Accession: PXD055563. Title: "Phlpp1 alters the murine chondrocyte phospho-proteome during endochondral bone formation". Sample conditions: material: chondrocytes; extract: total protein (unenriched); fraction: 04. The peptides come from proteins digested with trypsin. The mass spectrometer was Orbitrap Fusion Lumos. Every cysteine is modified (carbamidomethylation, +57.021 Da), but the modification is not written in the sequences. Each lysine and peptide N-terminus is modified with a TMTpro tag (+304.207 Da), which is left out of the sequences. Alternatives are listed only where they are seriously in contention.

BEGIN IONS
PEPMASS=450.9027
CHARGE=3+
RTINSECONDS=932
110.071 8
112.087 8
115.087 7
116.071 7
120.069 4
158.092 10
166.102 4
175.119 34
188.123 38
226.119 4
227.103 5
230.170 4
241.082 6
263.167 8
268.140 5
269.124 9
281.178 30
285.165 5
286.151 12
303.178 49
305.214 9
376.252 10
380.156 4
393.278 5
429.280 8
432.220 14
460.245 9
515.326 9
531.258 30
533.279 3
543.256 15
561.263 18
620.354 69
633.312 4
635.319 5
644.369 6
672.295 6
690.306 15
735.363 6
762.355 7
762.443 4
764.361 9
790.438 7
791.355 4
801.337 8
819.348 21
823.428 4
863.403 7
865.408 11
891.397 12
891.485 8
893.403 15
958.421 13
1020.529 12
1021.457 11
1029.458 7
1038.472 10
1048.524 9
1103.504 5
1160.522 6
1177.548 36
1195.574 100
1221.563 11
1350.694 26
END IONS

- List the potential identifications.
  AREEEEQR 99%

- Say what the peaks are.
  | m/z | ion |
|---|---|
| 303.178 | y2 |
| 175.119 | y1 |
| 1350.694 | parent |
| 819.348 | y6 |
| 561.263 | y4 |
| 690.306 | y5 |
| 543.256 | y4-H2O |
| 432.220 | y3 |
| 958.421 | y7-NH3 |
| 1020.529 | a6 |
| 286.151 | y2-NH3 |
| 158.092 | y1-NH3 |
| 376.252 | b1 |
| 1048.524 | b6 |
| 305.214 | whole tag |
| 460.245 | b5++ |
| 515.326 | b2-NH3 |
| 801.337 | y6-H2O |
| 112.087 | imm. R-NH3 |
| 790.438 | b4 |
| 644.369 | b3-NH3 |
| 672.295 | y5-H2O |
| 285.165 | y2-H2O |
| 762.443 | a4 |

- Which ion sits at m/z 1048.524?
  The peak at m/z 1048.524 belongs to b6, i.e. the first 6 residues (AREEEE), charge 1+.